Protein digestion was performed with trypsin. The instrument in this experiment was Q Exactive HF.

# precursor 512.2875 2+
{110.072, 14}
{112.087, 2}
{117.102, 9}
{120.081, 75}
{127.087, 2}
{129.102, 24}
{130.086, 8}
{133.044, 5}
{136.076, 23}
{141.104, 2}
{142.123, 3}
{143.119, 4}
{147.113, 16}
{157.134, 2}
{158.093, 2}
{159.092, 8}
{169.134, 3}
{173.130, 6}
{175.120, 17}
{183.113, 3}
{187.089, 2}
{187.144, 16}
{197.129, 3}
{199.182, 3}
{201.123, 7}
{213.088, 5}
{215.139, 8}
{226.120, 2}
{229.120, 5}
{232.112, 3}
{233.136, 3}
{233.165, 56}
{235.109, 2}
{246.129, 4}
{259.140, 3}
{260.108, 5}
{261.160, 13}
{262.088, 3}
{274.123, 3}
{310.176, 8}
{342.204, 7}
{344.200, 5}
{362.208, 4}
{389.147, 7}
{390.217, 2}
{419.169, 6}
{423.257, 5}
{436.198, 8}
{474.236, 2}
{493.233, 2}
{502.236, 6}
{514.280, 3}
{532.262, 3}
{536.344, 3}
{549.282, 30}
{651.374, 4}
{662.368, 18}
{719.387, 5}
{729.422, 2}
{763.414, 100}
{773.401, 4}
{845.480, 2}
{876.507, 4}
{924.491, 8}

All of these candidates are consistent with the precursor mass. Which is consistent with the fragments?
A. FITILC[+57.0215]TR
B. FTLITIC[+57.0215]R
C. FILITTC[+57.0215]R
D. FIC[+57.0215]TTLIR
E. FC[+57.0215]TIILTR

A fits best. Matched b and y ions: 8 for A, 5 for B, 5 for C, 4 for D and 2 for E.

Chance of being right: 99%
Fragment matches: 112.087 R-NH3 immonium, 120.081 F immonium, 133.044 C(cam) immonium, 158.093 y1-NH3, 175.120 y1, 187.144 internal IT-CO, 197.129 internal IT-H2O, 215.139 internal IT, 233.165 a2, 246.129 internal LC[+57.0215]-CO, 259.140 y2-NH3, 261.160 b2, 262.088 internal C[+57.0215]T, 274.123 internal LC[+57.0215], 344.200 b3-H2O, 362.208 b3, 419.169 y3-NH3, 436.198 y3, 549.282 y4, 662.368 y5, 763.414 y6, 876.507 y7